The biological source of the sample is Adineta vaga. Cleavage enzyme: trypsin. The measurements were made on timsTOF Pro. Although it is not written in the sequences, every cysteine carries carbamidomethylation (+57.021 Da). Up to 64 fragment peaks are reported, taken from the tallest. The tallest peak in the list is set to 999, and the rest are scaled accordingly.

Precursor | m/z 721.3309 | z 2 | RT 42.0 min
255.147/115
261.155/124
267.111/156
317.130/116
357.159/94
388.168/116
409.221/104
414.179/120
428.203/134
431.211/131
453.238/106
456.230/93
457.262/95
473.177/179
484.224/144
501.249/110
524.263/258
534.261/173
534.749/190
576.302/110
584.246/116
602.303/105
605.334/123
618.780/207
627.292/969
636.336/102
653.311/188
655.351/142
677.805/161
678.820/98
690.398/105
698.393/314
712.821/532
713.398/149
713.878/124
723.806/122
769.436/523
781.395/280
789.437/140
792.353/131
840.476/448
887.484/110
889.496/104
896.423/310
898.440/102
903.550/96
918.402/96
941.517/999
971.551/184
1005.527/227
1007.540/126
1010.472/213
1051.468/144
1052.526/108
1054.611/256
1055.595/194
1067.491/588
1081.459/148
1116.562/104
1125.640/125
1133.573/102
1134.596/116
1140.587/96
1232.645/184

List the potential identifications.
STWGNDKEYWR - 99%

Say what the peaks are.
524.263 y3 +YWR, 653.311 y4 +E, 781.395 y5 +K, 896.423 y6 +D, 1010.472 y7 +N, 1067.491 y8 +G, 627.292 y9++ +W, 677.805 y10++ +T, 918.402 b8, 1081.459 b9 +Y, 618.780 y9-NH3++, 357.159 b3-H2O, 414.179 b4-H2O, 712.821 p-NH3++, 473.177 WGND internal

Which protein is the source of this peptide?
Glycosyl hydrolase family 13 catalytic domain-containing protein (EDS130_LOCUS14727, A0A814GL60, Adineta ricciae), residues 367 to 377; the same sequence is also encoded elsewhere (other genes: 15).

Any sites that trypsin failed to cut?
1; cleavage was missed after K7.